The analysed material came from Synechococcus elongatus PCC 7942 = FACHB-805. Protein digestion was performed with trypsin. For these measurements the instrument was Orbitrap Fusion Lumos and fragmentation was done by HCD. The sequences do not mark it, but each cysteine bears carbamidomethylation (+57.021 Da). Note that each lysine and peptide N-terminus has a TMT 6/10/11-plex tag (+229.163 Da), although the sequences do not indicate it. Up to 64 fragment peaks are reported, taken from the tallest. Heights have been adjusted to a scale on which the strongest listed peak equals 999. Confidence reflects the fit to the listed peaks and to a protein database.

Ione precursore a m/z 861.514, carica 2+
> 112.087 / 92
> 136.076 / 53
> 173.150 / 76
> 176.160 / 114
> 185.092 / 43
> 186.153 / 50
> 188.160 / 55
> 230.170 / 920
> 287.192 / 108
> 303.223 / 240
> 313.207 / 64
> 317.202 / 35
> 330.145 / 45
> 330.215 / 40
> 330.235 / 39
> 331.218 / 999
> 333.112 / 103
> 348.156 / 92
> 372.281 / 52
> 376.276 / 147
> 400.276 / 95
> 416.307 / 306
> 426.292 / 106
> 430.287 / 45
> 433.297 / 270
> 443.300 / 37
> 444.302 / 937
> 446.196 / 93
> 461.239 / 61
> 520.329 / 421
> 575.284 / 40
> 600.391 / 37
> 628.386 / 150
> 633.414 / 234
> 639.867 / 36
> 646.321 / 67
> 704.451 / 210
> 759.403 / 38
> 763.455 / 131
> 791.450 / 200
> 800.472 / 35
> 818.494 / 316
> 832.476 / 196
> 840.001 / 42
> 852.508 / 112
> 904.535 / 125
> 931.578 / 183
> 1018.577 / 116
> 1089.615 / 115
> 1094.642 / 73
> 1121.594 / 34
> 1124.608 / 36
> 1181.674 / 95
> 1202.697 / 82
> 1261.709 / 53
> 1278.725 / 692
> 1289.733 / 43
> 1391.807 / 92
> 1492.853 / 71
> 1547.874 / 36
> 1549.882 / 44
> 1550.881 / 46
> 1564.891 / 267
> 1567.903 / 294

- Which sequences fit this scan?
  TLPSYLNALSGK
Est. probability: 0.99

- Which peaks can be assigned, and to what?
  376.276 y1
433.297 y2
520.329 y3
633.414 y4
704.451 y5
818.494 y6
931.578 y7
1094.642 y8
1181.674 y9
1278.725 y10
639.867 y10²⁺
1391.807 y11
331.218 b1
444.302 b2
628.386 b4
791.450 b5
904.535 b6
1018.577 b7
1089.615 b8
1202.697 b9
1289.733 b10
1261.709 y10-NH3
426.292 b2-H2O
303.223 a1
416.307 a2
600.391 a4
763.455 a5
852.508 precursor-H2O²⁺
185.092 int(PS)
330.145 int(PSY-H2O)
348.156 int(PSY)
461.239 int(LPSY)
575.284 int(PSYLN)
646.321 int(PSYLNA)
136.076 imm(Y)
230.170 intact tag

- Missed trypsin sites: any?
  Count: 0.

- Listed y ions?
  y1, y2, y3, y4, y5, y6, y7, y8, y9, y10 and y11.

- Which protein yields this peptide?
  Protein translocase subunit SecA (secA, Q55357), residues 117 to 128.

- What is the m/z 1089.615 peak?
  The ion at m/z 1089.615 is b8, corresponding to the first 8 residues (TLPSYLNA), charge 1+.